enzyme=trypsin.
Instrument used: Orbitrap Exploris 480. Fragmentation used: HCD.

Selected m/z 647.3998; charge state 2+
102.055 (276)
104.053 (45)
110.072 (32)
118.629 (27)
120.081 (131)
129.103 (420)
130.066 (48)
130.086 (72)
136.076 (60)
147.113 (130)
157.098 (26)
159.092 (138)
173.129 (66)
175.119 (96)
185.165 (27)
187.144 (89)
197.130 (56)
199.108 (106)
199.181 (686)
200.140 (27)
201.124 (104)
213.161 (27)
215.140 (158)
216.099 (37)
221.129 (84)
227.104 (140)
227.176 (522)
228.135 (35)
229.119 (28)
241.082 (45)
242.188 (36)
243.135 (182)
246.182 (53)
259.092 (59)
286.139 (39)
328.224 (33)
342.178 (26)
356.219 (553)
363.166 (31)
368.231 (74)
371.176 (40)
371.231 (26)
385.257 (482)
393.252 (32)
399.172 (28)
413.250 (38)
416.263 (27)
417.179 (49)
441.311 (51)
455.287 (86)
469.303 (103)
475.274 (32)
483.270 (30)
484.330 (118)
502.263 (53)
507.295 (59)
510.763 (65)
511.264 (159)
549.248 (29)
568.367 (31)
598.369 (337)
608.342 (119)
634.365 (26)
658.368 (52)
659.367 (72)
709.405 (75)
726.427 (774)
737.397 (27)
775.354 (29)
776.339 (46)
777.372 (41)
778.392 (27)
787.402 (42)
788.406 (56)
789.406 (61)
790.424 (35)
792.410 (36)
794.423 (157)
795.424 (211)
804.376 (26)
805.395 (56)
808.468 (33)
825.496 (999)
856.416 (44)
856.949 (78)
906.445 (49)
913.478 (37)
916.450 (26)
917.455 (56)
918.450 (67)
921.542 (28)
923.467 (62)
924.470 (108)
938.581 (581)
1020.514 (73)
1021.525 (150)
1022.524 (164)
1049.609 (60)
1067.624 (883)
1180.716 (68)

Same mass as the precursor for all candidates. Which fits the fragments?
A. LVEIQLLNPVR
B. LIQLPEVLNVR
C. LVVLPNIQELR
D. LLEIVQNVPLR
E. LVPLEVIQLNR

Answer D: LLEIVQNVPLR. Looking at matched b and y ions, we get 5 for A, 4 for B, 3 for C, 14 for D and 3 for E.

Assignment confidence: 0.99
Fragment ions:
E immonium: 102.055
y1: 175.119
internal IV-CO: 185.165
internal VP: 197.130
a2: 199.181
internal VQ-CO: 200.140
internal IV: 213.161
internal LE-CO: 215.140
b2: 227.176
internal VQ: 228.135
internal LE: 243.135
a3: 328.224
internal VQN: 342.178
b3: 356.219
y3-NH3: 368.231
y3: 385.257
y7^2: 413.250
a4: 441.311
internal LEIV: 455.287
b4: 469.303
y4: 484.330
b5: 568.367
y5: 598.369
y6-NH3: 709.405
y6: 726.427
y7-NH3: 808.468
y7: 825.496
y8: 938.581
y9-H2O: 1049.609
y9: 1067.624
y10: 1180.716
Probably mixed in: LKEMGVEEPEWTNFVK (3+, m/z 645.99): y1 147.113, b2 242.188, y2 246.182, b3 371.231, y3 393.252, y4 507.295, y5 608.342, b7 787.402, y6 794.423, b8 916.450, y7 923.467, y8 1020.514